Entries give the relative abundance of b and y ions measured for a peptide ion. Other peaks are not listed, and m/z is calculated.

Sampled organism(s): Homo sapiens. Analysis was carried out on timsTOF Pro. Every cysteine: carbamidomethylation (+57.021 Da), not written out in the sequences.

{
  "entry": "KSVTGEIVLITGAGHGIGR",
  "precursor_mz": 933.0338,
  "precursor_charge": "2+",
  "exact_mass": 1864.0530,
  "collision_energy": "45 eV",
  "peaks": [[473.272, 71, "b_5+"], [602.314, 63, "b_6+"], [715.398, 38, "b_7+"], [814.467, 50, "b_8+"], [938.517, 50, "y_10+"], [1040.635, 68, "b_10+"], [1051.601, 100, "y_11+"], [1150.669, 44, "y_12+"], [1263.753, 29, "y_13+"]]
}

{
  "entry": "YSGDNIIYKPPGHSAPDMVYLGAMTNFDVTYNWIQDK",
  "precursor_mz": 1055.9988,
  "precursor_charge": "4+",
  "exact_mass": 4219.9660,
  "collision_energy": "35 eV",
  "peaks": [[390.198, 100, "y_3+"], [650.278, 35, "b_6+"], [689.362, 46, "y_5+"], [714.843, 41, "y_11++"], [765.373, 30, "b_14++"], [803.405, 56, "y_6+"], [966.468, 24, "y_7+"], [972.451, 76, "b_18++"], [1021.986, 53, "b_19++"], [1067.516, 30, "y_8+"], [1103.517, 41, "b_20++"], [1160.059, 32, "b_21++"], [1166.584, 32, "y_9+"], [1224.089, 61, "b_23++"], [1281.611, 42, "y_10+"], [1577.736, 5, "b_29++"]]
}

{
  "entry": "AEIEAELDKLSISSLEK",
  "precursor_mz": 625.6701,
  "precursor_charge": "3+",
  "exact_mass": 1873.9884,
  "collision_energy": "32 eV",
  "peaks": [[389.239, 67, "y_3+"], [500.253, 66, "b_9++"], [502.803, 95, "y_9++"], [556.795, 75, "b_10++"], [600.311, 100, "b_11++"], [700.369, 67, "b_13++"], [763.420, 41, "y_7+"], [781.420, 48, "y_14++"], [800.427, 30, "b_15++"], [837.962, 65, "y_15++"], [871.404, 17, "b_8+"], [876.504, 86, "y_8+"], [999.499, 57, "b_9+"]]
}

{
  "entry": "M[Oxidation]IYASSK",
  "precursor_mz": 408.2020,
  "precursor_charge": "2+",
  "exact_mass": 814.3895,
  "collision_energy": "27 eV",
  "peaks": [[234.145, 50, "y_2+"], [321.177, 57, "y_3+"], [392.214, 68, "y_4+"], [424.190, 50, "b_3+"], [555.277, 100, "y_5+"], [668.361, 60, "y_6+"], [669.291, 43, "b_6+"]]
}

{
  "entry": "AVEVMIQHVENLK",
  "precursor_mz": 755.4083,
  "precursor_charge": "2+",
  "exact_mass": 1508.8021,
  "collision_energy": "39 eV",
  "peaks": [[260.197, 75, "y_2+"], [300.155, 41, "b_3+"], [399.224, 79, "b_4+"], [503.282, 38, "y_4+"], [530.264, 100, "b_5+"], [602.351, 66, "y_5+"], [643.348, 52, "b_6+"], [739.410, 24, "y_6+"], [771.407, 56, "b_7+"], [867.468, 69, "y_7+"], [908.466, 25, "b_8+"], [980.552, 72, "y_8+"], [1111.593, 30, "y_9+"], [1136.577, 56, "b_10+"], [1210.661, 56, "y_10+"], [1250.620, 55, "b_11+"], [1339.704, 12, "y_11+"]]
}